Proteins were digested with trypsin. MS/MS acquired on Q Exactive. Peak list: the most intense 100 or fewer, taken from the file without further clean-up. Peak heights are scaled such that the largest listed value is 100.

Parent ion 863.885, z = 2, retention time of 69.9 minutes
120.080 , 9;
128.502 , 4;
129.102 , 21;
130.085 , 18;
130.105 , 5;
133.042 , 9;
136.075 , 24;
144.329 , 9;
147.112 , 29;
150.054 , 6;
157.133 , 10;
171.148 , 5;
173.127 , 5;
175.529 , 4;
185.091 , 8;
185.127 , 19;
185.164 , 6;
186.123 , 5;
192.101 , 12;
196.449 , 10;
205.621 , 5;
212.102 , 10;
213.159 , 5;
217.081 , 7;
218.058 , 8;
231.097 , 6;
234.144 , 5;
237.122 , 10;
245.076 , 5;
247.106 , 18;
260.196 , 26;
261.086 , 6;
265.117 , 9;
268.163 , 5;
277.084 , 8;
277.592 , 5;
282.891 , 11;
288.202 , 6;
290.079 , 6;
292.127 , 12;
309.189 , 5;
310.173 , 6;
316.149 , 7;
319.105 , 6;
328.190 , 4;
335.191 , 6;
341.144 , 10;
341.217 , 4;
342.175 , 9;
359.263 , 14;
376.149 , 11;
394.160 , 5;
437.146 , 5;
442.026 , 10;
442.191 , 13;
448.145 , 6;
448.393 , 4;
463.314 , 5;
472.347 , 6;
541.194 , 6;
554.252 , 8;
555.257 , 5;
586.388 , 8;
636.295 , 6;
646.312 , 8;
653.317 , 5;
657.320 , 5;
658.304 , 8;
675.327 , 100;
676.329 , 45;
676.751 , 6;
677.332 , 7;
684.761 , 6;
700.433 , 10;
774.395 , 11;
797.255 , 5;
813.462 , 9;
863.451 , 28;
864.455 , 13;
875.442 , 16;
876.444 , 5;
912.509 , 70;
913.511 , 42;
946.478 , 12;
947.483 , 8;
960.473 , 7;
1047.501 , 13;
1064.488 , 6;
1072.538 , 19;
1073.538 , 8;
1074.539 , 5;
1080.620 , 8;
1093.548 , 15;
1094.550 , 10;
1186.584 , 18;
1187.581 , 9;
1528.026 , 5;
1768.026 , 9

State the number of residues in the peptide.
Length: 14 residues.

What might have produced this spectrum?
YTEM(+15.99)NC(+57.02)PDNNLVIK
Conf.: good

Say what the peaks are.
912.509	y8
913.511	y8 M+1
147.112	y1
260.196	y2
136.075	immonium Y
129.102	y1-H2O
1072.538	y9
1186.584	y10
130.085	y1-NH3
247.106	b2-H2O
359.263	y3
376.149	b3-H2O
700.433	y6
237.122	a2
265.117	b2
133.042	immonium C(cam)
1187.581	y10 M+1
342.175	int(NNL)
554.252	int(PDNNL)
658.304	y11-H2O^2
586.388	y5
1073.538	y9 M+1
541.194	b4
472.347	y4
797.255	b6-H2O
130.105	y1-H2O M+1
1074.539	y9 M+2
394.160	b3
555.257	int(PDNNL) M+1
Probably co-isolated: ALTGC(+57.02)EFATVPNETSK, charge 2, m/z 862.91; its peaks: b2 185.127, y2 234.144, y3 335.191, y6 675.327, y7 774.395, y8 875.442, y9 946.478, y10 1093.548